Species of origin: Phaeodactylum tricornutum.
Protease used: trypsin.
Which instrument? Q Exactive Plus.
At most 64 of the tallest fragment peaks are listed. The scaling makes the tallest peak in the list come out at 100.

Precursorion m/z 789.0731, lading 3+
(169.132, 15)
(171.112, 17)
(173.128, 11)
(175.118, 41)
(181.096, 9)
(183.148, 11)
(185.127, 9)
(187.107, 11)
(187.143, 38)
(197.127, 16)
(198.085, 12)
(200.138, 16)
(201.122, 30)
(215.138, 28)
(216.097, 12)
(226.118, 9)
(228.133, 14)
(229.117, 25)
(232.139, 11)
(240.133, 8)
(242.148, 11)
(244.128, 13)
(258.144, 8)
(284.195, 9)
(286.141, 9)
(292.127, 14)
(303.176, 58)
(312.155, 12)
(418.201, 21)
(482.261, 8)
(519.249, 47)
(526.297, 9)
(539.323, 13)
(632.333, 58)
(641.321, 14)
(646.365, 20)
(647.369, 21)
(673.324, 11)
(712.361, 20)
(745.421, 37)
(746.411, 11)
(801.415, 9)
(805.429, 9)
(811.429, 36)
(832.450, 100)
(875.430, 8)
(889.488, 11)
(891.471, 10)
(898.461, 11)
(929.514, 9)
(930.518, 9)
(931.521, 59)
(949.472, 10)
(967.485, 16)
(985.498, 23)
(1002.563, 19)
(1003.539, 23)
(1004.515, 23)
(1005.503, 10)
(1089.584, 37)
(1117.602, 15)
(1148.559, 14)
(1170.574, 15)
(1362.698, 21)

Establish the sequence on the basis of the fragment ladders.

Precursor at m/z 789.0731 and 3+, hence neutral mass 2364.197 Da.

y series, read from the C-terminus, starting from water plus a proton (19.018):
y1 175.118: +156.100 = R
y2 232.139: +57.021 = G
y3 303.176: +71.037 = A
y4 418.201: +115.025 = D
y5 519.249: +101.048 = T
y6 632.333: +113.084 = L/I
y7 745.421: +113.088 = L/I
y8 832.450: +87.029 = S
y9 931.521: +99.071 = V
y10 1002.563: +71.042 = A
y11 1089.584: +87.021 = S
The whole peptide (MH+) lies 1275.62 above the last y ion, matching a stretch that the mass alone does not identify

b series, read from the N-terminus, starting from a proton (1.007):
b 526.297: +525.290 = a stretch that the mass alone does not identify
b 641.321: +115.024 = D
b 712.361: +71.040 = A
b 811.429: +99.068 = V
b 898.461: +87.032 = S
b 985.498: +87.037 = S
b 1148.559: +163.061 = Y

Joining the ladders at b 1148.559 and y 1089.584: 128.07 = Q

Reading, N- to C-terminus: [525.290]DAVSSYQSAVSLLTDAGR (unresolved stretches are given as masses). I and L are not distinguished.

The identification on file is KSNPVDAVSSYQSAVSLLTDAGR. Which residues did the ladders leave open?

The gap of 525.290 is KSNPV, calculated 525.291.
The peptide's calculated mass is 2364.192 Da.

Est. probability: 99%
Peaks accounted for: 169.132 -> int(PV-CO) | 171.112 -> int(AV) | 173.128 -> int(SL-CO) | 175.118 -> y1 | 187.107 -> int(VS) | 187.143 -> int(LT-CO) | 197.127 -> int(PV) | 198.085 -> int(QS-H2O) | 201.122 -> int(SL) | 215.138 -> int(LT) | 216.097 -> int(QS) | 232.139 -> y2 | 240.133 -> int(AVS-H2O) | 258.144 -> int(AVS) | 286.141 -> int(VDA) | 292.127 -> int(YQ) | 303.176 -> y3 | 312.155 -> b6-H2O^2+ | 418.201 -> y4 | 482.261 -> int(PVDAV) | 519.249 -> y5 | 526.297 -> b5 | 632.333 -> y6 | 641.321 -> b6 | 673.324 -> b13-H2O^2+ | 712.361 -> b7 | 745.421 -> y7 | 811.429 -> b8 | 832.450 -> y8 | 898.461 -> b9 | 931.521 -> y9 | 967.485 -> b10-H2O | 985.498 -> b10 | 1002.563 -> y10 | 1089.584 -> y11 | 1148.559 -> b11 | 1362.698 -> y13-H2O